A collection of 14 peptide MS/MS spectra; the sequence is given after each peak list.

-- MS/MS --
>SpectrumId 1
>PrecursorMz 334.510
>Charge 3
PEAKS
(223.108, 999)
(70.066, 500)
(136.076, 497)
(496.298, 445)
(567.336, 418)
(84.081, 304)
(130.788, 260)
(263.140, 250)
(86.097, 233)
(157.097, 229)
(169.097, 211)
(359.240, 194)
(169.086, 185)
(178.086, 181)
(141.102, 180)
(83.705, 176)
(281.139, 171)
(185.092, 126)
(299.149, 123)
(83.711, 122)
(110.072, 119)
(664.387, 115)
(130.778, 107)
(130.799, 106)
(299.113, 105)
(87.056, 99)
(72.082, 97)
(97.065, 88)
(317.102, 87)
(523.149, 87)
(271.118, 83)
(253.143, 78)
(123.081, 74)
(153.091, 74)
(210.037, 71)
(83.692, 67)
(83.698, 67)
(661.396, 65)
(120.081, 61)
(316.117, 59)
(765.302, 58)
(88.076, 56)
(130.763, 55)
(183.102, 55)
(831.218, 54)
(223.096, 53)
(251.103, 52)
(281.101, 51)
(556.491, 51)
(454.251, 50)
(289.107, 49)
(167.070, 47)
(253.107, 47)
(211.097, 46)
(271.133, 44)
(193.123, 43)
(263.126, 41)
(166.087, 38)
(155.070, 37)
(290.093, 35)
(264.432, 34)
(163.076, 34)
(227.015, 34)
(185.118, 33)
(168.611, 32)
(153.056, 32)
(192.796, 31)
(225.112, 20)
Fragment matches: [(359.240, "y3"), (496.298, "y4"), (567.336, "y5"), (664.387, "y6"), (251.103, "b2"), (223.108, "a2"), (141.102, "int. PA-28"), (157.097, "int. SP-28"), (169.097, "int. PA"), (185.092, "int. SP"), (70.066, "immonium P"), (86.097, "immonium L/I"), (110.072, "immonium H"), (136.076, "immonium Y")]
Peptide matches:
#1 SYSPAHARL | 99%
Share of listed intensity explained: 50%
Bond coverage: 5 of 8
Observed mass: 1000.508 Da

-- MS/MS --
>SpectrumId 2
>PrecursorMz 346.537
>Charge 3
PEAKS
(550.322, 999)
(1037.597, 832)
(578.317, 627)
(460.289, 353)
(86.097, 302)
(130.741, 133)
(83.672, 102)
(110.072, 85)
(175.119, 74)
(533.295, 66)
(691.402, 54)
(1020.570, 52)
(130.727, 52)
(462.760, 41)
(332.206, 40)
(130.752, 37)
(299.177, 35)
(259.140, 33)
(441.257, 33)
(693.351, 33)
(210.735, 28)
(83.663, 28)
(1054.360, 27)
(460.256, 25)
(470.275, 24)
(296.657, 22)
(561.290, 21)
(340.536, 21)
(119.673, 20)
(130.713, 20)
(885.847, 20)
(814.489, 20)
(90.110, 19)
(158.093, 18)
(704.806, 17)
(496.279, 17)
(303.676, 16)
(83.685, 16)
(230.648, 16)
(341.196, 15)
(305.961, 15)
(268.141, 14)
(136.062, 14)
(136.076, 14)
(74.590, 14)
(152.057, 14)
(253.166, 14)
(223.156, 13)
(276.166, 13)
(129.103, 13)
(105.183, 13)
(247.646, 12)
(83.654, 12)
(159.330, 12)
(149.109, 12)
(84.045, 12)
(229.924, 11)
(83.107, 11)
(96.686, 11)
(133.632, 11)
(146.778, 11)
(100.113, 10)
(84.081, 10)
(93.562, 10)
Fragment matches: [(175.119, "y1"), (276.166, "y2"), (460.289, "y4"), (230.648, "y4^2"), (299.177, "y5^2"), (462.760, "y8^2"), (441.257, "b4"), (578.317, "b5"), (691.402, "b6"), (158.093, "y1-17"), (259.140, "y2-17"), (253.166, "b2-17"), (561.290, "b5-17"), (550.322, "a5"), (340.536, "p-18^3"), (1037.597, "p"), (86.097, "immonium L/I"), (110.072, "immonium H")]
Peptide matches:
#1 IRNGHIATR | 99%
Share of listed intensity explained: 76%
Bond coverage: 6 of 8
Observed mass: 1036.589 Da

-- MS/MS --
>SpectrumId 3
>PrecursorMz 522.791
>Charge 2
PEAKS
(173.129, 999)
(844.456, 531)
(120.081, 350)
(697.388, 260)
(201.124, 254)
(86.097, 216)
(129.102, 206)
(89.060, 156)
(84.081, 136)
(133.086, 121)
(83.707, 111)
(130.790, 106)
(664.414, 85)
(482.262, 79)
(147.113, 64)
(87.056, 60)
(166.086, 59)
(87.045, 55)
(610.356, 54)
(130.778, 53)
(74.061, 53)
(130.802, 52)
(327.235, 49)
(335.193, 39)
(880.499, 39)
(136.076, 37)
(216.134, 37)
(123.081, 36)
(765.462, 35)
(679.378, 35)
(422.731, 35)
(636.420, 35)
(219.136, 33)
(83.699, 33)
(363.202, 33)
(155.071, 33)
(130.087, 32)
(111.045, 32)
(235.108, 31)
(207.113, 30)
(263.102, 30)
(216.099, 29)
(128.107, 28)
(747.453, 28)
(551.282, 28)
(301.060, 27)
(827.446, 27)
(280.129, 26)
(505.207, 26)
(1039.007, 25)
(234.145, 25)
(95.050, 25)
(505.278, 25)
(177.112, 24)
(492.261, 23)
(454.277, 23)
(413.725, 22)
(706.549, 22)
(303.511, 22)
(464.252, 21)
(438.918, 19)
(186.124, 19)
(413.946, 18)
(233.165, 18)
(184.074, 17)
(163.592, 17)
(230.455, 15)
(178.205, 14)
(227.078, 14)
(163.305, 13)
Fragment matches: [(147.113, "y1"), (234.145, "y2"), (335.193, "y3"), (482.262, "y4"), (610.356, "y5"), (697.388, "y6"), (844.456, "y7"), (422.731, "y7^2"), (201.124, "b2"), (129.102, "y1-18"), (130.087, "y1-17"), (216.134, "y2-18"), (464.252, "y4-18"), (679.378, "y6-18"), (413.725, "y7-18^2"), (173.129, "a2"), (207.113, "int. FS-28"), (235.108, "int. FS"), (363.202, "int. FSK"), (74.061, "immonium T"), (84.081, "immonium K-17"), (86.097, "immonium L/I"), (120.081, "immonium F")]
Peptide matches:
#1 SIFSKFTSK | 99%
Share of listed intensity explained: 66%
Bond coverage: 7 of 8
Observed mass: 1043.567 Da

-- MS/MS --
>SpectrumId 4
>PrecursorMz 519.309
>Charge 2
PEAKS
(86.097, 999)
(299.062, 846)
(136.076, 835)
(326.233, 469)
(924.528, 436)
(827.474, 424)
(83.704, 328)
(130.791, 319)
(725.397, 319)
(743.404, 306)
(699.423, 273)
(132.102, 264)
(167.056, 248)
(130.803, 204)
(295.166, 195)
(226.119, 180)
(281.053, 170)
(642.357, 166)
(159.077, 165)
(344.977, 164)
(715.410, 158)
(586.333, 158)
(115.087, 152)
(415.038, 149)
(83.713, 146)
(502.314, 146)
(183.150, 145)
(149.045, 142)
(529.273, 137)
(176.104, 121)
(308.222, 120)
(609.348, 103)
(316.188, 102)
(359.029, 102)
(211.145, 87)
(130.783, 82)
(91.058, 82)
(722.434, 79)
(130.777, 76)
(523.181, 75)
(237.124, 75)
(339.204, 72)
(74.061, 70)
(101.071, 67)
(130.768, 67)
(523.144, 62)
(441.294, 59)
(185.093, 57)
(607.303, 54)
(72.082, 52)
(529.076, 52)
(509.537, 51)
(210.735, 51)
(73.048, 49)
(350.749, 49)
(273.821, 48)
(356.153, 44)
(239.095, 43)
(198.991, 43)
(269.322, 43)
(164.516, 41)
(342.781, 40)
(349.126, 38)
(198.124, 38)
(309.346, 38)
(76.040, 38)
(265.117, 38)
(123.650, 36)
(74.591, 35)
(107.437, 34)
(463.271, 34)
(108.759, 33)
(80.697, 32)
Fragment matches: [(132.102, "y1"), (316.188, "y3"), (586.333, "y5"), (699.423, "y6"), (827.474, "y7"), (924.528, "y8"), (211.145, "b2"), (339.204, "b3"), (722.434, "b6"), (183.150, "a2"), (609.348, "int. PQIRN"), (86.097, "immonium L/I"), (101.071, "immonium Q")]
Peptide matches:
#1 IPQIRNPSL | 99%
Share of listed intensity explained: 29%
Bond coverage: 6 of 8
Observed mass: 1036.603 Da

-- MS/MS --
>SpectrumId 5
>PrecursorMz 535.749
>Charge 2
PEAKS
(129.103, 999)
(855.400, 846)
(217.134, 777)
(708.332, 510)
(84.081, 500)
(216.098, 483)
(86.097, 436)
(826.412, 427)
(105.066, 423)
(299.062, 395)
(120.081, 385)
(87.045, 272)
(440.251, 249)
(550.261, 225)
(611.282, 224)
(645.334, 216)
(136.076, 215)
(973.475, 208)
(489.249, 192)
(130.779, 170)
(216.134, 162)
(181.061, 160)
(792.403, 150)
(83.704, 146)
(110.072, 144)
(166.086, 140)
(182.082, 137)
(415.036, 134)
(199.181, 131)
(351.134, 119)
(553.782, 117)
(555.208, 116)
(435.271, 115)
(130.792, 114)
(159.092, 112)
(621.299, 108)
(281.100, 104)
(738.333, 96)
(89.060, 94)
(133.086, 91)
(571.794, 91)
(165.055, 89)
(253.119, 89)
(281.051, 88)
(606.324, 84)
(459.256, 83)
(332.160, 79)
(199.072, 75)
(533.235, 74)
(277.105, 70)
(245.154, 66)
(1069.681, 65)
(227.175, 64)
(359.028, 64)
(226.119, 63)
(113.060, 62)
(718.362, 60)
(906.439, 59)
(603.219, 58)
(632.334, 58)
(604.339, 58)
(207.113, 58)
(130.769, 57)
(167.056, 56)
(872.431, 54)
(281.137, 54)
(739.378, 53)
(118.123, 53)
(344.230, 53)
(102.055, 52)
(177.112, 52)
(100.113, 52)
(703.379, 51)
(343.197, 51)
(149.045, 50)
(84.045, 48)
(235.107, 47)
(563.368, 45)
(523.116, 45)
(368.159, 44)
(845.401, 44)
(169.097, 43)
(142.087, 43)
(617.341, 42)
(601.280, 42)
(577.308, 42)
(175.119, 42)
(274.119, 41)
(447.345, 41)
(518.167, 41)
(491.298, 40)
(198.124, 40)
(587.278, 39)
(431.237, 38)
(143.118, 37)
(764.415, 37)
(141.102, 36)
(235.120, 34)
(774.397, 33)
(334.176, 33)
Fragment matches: [(182.082, "y1"), (550.261, "y4"), (621.299, "y5"), (708.332, "y6"), (855.400, "y7"), (216.098, "b2"), (774.397, "b7"), (533.235, "y4-17"), (199.072, "b2-17"), (84.045, "immonium Q-17"), (120.081, "immonium F"), (136.076, "immonium Y")]
Peptide matches:
#1 SQFSAPRDY | 99%
Share of listed intensity explained: 23%
Bond coverage: 6 of 8
Observed mass: 1069.483 Da

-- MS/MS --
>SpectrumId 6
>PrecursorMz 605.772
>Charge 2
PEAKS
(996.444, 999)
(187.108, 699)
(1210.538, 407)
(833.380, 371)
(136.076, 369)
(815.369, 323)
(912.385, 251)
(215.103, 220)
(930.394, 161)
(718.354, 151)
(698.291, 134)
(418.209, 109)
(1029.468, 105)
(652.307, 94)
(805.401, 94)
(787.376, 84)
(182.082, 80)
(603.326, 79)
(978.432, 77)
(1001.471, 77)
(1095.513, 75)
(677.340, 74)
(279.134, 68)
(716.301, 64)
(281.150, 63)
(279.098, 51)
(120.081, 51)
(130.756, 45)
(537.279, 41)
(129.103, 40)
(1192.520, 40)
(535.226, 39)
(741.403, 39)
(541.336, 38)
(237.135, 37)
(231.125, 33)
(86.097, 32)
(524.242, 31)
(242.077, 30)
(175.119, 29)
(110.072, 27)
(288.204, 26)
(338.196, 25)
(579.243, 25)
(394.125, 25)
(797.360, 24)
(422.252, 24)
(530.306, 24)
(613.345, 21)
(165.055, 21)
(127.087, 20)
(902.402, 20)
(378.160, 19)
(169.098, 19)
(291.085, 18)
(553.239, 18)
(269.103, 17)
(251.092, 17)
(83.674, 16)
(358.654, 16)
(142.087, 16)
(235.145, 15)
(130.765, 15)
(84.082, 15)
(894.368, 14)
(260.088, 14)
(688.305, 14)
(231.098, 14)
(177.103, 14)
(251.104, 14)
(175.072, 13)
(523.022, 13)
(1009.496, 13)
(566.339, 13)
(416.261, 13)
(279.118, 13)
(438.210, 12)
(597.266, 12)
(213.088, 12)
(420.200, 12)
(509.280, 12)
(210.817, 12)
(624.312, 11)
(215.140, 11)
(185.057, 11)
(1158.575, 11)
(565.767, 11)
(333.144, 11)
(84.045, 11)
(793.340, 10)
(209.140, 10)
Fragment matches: [(182.082, "y1"), (281.150, "y2"), (418.209, "y3"), (603.326, "y5"), (718.354, "y6"), (833.380, "y7"), (996.444, "y8"), (1095.513, "y9"), (215.103, "b2"), (793.340, "b7"), (930.394, "b8"), (1029.468, "b9"), (815.369, "y7-18"), (978.432, "y8-18"), (912.385, "b8-18"), (187.108, "a2"), (902.402, "a8"), (1001.471, "a9"), (597.266, "p-17^2"), (1210.538, "p"), (209.140, "int. HV-28"), (237.135, "int. HV"), (251.104, "int. YD-28"), (279.098, "int. YD"), (394.125, "int. YDD"), (422.252, "int. GKHV"), (438.210, "int. DGKH"), (84.082, "immonium K-17"), (110.072, "immonium H"), (136.076, "immonium Y")]
Peptide matches:
#1 DVYDDGKHVY | 99%
Share of listed intensity explained: 74%
Bond coverage: 8 of 9
Observed mass: 1209.529 Da

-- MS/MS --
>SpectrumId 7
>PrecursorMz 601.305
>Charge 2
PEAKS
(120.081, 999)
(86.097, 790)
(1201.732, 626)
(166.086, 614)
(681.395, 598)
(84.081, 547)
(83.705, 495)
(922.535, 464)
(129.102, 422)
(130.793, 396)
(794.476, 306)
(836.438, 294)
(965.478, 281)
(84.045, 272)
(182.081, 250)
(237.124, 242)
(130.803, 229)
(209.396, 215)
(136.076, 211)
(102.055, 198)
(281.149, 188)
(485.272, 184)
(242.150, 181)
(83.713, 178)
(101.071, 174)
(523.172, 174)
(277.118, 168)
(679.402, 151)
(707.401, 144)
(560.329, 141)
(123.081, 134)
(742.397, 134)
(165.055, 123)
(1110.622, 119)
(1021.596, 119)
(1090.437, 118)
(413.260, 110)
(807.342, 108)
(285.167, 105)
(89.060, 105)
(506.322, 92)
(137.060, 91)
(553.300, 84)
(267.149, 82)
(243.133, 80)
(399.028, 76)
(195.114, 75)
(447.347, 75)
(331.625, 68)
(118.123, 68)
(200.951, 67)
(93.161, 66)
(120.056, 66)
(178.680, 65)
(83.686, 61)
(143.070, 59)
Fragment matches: [(166.086, "y1"), (237.124, "y2"), (285.167, "b2"), (413.260, "b3"), (560.329, "b4"), (707.401, "b5"), (836.438, "b6"), (965.478, "b7"), (679.402, "a5"), (84.045, "immonium E-18"), (84.081, "immonium K-17"), (101.071, "immonium Q"), (102.055, "immonium E"), (120.081, "immonium F")]
Peptide matches:
#1 RQKFFEEAF | 99%
Share of listed intensity explained: 34%
Bond coverage: 7 of 8
Observed mass: 1200.595 Da

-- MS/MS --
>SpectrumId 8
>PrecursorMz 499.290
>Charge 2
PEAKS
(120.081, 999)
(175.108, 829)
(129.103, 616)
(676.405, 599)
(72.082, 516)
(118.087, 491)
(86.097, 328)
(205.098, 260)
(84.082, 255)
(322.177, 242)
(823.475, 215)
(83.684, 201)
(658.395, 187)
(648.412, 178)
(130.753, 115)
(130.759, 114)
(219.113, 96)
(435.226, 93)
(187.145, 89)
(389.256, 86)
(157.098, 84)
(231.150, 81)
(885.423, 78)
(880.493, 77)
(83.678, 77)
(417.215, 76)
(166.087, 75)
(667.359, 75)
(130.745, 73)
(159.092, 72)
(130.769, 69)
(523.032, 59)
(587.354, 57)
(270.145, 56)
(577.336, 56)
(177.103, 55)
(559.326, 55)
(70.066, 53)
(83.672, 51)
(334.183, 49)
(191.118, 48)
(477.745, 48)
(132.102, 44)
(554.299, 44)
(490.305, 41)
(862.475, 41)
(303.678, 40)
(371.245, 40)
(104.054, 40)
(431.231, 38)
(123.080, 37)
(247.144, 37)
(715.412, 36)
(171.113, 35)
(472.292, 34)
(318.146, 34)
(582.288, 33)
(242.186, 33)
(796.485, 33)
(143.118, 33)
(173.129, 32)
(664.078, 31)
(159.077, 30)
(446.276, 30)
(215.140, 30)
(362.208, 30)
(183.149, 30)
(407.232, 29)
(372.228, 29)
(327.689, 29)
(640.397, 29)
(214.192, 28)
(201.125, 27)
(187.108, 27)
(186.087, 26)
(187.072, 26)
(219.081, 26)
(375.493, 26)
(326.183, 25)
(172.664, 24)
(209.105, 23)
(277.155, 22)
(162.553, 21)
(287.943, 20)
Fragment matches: [(118.087, "y1"), (175.108, "y2"), (322.177, "y3"), (242.186, "b2"), (389.256, "b3"), (490.305, "b4"), (577.336, "b5"), (676.405, "b6"), (823.475, "b7"), (880.493, "b8"), (157.098, "y2-18"), (371.245, "b3-18"), (372.228, "b3-17"), (472.292, "b4-18"), (559.326, "b5-18"), (658.395, "b6-18"), (214.192, "a2"), (648.412, "a6"), (177.103, "int. FG-28"), (187.108, "int. SV"), (205.098, "int. FG"), (247.144, "int. VF"), (362.208, "int. LFT"), (435.226, "int. FTSV"), (72.082, "immonium V"), (84.082, "immonium K-17"), (86.097, "immonium L/I"), (120.081, "immonium F")]
Peptide matches:
#1 KLFTSVFGV | 99%
Share of listed intensity explained: 64%
Bond coverage: 7 of 8
Observed mass: 996.565 Da

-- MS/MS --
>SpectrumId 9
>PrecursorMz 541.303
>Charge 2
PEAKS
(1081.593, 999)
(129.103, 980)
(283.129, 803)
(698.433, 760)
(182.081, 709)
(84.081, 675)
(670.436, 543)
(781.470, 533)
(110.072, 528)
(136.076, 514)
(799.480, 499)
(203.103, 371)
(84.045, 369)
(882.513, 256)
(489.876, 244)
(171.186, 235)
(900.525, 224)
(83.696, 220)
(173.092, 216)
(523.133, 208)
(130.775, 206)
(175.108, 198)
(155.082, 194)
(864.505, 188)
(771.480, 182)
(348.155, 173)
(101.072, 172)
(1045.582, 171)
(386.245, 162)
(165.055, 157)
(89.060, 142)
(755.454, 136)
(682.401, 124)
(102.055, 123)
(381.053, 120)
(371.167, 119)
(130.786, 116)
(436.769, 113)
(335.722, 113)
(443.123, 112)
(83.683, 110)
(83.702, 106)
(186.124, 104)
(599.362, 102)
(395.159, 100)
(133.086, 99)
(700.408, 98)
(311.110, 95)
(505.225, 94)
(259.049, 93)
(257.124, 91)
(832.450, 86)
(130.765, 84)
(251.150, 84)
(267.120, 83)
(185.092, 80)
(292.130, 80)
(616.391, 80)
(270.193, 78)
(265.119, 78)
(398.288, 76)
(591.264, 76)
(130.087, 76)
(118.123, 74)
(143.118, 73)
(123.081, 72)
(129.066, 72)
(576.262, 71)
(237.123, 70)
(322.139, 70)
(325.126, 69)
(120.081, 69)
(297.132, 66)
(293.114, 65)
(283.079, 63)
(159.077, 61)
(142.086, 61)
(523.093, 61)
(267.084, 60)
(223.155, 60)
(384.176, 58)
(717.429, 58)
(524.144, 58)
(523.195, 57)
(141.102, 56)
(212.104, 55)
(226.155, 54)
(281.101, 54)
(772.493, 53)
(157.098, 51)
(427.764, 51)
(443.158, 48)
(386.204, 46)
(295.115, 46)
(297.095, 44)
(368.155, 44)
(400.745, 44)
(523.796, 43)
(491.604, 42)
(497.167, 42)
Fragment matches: [(182.081, "y1"), (283.129, "y2"), (384.176, "y3"), (270.193, "b2"), (398.288, "b3"), (599.362, "b6"), (698.433, "b7"), (799.480, "b8"), (900.525, "b9"), (265.119, "y2-18"), (781.470, "b8-18"), (882.513, "b9-18"), (670.436, "a7"), (771.480, "a8"), (84.081, "immonium K-17"), (136.076, "immonium Y")]
Peptide matches:
#1 RLKGSGVTTY | 99%
Share of listed intensity explained: 36%
Bond coverage: 6 of 9
Observed mass: 1080.591 Da

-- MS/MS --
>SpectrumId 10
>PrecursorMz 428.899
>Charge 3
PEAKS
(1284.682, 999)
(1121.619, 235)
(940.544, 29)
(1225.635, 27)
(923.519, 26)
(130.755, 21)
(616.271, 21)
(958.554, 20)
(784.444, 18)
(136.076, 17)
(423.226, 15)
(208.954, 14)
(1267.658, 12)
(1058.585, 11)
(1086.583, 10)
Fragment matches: [(616.271, "y4"), (784.444, "b7"), (940.544, "b8"), (923.519, "b8-17"), (1086.583, "b9-17"), (423.226, "p-17^3"), (1284.682, "p"), (136.076, "immonium Y")]
Peptide matches:
#1 RRISGVDRYY | 90%
Share of listed intensity explained: 77%
Bond coverage: 3 of 9
Observed mass: 1283.675 Da

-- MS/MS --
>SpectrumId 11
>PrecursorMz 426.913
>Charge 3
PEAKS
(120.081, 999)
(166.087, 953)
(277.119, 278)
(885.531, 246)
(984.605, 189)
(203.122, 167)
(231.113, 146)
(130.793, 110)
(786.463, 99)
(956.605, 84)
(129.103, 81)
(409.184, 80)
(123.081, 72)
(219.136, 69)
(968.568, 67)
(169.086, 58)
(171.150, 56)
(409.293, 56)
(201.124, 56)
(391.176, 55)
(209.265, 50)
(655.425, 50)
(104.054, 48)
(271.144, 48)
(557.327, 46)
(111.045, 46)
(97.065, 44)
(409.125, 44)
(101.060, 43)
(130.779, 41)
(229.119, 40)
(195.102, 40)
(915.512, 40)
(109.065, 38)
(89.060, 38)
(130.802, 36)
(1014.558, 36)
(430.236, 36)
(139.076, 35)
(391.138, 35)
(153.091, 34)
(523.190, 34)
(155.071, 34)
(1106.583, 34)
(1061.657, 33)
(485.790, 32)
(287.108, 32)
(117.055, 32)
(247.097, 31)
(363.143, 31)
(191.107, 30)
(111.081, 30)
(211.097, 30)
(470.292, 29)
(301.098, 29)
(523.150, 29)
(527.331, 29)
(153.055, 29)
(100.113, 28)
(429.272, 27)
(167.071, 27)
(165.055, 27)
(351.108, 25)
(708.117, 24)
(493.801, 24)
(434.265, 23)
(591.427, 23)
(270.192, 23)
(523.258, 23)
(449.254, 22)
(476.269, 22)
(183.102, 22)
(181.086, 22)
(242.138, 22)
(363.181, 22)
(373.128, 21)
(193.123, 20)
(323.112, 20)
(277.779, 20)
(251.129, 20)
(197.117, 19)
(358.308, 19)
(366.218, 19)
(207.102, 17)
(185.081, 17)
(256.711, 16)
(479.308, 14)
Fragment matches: [(166.087, "y1"), (270.192, "b2"), (527.331, "b4"), (655.425, "b5"), (786.463, "b6"), (885.531, "b7"), (984.605, "b8"), (557.327, "b9^2"), (277.119, "y2-18"), (434.265, "b7-18^2"), (956.605, "a8"), (201.124, "int. VE-28"), (229.119, "int. VE"), (104.054, "immonium M"), (120.081, "immonium F")]
Peptide matches:
#1 RLKEKMVVEF | 99%
Share of listed intensity explained: 53%
Bond coverage: 7 of 9
Observed mass: 1277.717 Da

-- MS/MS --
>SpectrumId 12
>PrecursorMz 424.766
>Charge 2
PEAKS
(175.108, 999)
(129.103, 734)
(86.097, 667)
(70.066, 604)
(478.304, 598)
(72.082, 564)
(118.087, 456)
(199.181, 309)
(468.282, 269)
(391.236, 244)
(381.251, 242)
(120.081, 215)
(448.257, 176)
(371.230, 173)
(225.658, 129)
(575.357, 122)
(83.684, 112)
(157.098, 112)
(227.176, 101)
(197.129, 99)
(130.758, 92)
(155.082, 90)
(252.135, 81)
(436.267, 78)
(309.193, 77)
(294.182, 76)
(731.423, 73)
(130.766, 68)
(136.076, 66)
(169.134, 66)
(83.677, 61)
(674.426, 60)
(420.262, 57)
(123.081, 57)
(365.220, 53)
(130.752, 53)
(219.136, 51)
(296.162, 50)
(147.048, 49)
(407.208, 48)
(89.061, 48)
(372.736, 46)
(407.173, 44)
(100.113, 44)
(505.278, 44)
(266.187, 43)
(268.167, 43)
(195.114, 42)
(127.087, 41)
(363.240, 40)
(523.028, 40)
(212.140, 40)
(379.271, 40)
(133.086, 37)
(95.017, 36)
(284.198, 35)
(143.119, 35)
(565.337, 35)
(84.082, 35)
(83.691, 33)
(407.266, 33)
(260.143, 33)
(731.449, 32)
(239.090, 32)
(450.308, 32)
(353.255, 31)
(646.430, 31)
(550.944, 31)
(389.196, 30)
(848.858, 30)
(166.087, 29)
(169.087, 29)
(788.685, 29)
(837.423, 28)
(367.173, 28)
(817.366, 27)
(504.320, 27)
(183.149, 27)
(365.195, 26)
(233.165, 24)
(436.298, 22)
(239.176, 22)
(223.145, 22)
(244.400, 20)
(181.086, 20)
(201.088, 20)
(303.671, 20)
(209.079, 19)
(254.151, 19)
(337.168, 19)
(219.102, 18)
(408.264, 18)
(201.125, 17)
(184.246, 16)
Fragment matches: [(118.087, "y1"), (175.108, "y2"), (371.230, "y4"), (468.282, "y5"), (565.337, "y6"), (227.176, "b2"), (284.198, "b3"), (381.251, "b4"), (478.304, "b5"), (575.357, "b6"), (674.426, "b7"), (731.449, "b8"), (157.098, "y2-18"), (266.187, "b3-18"), (363.240, "b4-18"), (199.181, "a2"), (353.255, "a4"), (450.308, "a5"), (646.430, "a7"), (127.087, "int. GP-28"), (155.082, "int. GP"), (169.134, "int. PV-28"), (195.114, "int. PP"), (197.129, "int. PV"), (252.135, "int. GPP"), (254.151, "int. PVG"), (268.167, "int. LGP"), (294.182, "int. PPV"), (365.220, "int. LGPP"), (391.236, "int. PPPV"), (448.257, "int. PPPVG"), (70.066, "immonium P"), (72.082, "immonium V"), (86.097, "immonium L/I")]
Peptide matches:
#1 LLGPPPVGV | 99%
Share of listed intensity explained: 67%
Bond coverage: 7 of 8
Observed mass: 847.517 Da

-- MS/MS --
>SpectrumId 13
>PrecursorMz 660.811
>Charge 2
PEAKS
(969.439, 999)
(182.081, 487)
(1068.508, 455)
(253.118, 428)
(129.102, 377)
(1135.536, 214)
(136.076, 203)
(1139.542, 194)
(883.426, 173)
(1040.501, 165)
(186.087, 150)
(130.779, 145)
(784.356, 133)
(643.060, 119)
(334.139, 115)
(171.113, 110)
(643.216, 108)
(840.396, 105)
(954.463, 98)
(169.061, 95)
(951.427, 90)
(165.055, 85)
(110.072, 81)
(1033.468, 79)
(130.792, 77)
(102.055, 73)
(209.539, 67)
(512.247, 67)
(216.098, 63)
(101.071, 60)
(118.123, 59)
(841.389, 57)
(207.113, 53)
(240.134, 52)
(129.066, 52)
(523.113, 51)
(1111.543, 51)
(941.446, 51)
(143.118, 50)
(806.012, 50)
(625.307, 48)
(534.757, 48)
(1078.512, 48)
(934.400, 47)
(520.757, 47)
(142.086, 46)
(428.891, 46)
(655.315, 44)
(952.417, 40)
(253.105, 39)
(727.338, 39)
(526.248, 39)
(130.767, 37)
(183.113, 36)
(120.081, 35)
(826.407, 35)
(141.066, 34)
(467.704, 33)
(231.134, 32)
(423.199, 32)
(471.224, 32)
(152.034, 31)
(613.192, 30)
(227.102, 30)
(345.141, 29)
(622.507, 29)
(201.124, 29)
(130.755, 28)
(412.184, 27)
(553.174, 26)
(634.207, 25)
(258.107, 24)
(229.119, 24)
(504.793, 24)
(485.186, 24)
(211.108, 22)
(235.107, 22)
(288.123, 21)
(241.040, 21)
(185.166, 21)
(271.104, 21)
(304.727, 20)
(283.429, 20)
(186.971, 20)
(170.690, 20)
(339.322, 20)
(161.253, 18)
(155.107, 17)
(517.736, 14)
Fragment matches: [(182.081, "y1"), (253.118, "y2"), (1078.512, "y9"), (1135.536, "y10"), (186.087, "b2"), (625.307, "b6"), (840.396, "b8"), (969.439, "b9"), (1068.508, "b10"), (534.757, "b10^2"), (1139.542, "b11"), (235.107, "y2-18"), (169.061, "b2-17"), (412.184, "b8-17^2"), (951.427, "b9-18"), (952.417, "b9-17"), (526.248, "b10-17^2"), (941.446, "a9"), (1111.543, "a11"), (143.118, "int. VA-28"), (171.113, "int. VA"), (201.124, "int. EV-28"), (211.108, "int. EV-18"), (216.098, "int. SQ"), (227.102, "int. PE"), (229.119, "int. EV"), (258.107, "int. QE"), (345.141, "int. SQE"), (727.338, "int. PERSQE"), (101.071, "immonium Q"), (102.055, "immonium E"), (136.076, "immonium Y")]
Peptide matches:
#1 GQGPERSQEVAY | 98%
Share of listed intensity explained: 57%
Bond coverage: 7 of 11
Observed mass: 1319.607 Da

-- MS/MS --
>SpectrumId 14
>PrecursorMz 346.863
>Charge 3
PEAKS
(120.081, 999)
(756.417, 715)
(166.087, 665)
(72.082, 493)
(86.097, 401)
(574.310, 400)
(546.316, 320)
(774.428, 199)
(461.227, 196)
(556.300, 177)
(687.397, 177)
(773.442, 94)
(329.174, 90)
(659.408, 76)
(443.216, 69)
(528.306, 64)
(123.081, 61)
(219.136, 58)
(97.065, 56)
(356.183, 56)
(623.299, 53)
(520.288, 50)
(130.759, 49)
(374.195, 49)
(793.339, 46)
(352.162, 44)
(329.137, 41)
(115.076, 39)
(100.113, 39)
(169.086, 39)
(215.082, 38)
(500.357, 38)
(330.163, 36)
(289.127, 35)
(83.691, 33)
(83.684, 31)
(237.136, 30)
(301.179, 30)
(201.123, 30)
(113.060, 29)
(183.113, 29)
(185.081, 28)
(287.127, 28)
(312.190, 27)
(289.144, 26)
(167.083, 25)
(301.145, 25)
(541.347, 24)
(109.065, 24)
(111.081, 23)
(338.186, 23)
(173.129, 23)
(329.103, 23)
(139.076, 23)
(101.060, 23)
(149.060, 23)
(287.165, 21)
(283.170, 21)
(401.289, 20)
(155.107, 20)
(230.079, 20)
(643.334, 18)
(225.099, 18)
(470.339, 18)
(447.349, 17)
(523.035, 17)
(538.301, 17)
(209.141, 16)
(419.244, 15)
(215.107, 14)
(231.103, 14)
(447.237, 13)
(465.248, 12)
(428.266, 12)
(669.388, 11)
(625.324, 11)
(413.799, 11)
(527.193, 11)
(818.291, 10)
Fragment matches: [(166.087, "y1"), (301.179, "y8^3"), (237.136, "b2"), (374.195, "b3"), (461.227, "b4"), (574.310, "b5"), (687.397, "b6"), (774.428, "b7"), (356.183, "b3-18"), (443.216, "b4-18"), (556.300, "b5-18"), (669.388, "b6-18"), (756.417, "b7-18"), (209.141, "a2"), (546.316, "a5"), (173.129, "int. SL-28"), (183.113, "int. SL-18"), (201.123, "int. SL"), (225.099, "int. HS"), (338.186, "int. HSL"), (72.082, "immonium V"), (86.097, "immonium L/I"), (120.081, "immonium F")]
Peptide matches:
#1 HVHSLLSVF | 99%
Share of listed intensity explained: 74%
Bond coverage: 8 of 8
Observed mass: 1037.567 Da

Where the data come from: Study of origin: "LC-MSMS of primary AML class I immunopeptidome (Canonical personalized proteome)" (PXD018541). The sample was sourced from Homo sapiens. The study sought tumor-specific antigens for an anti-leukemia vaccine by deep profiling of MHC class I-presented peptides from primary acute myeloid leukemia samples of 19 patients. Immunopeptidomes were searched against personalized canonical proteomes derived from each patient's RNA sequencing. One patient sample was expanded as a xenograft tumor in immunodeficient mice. The peptides were analyzed without enzymatic digestion. The instrument was Q Exactive HF.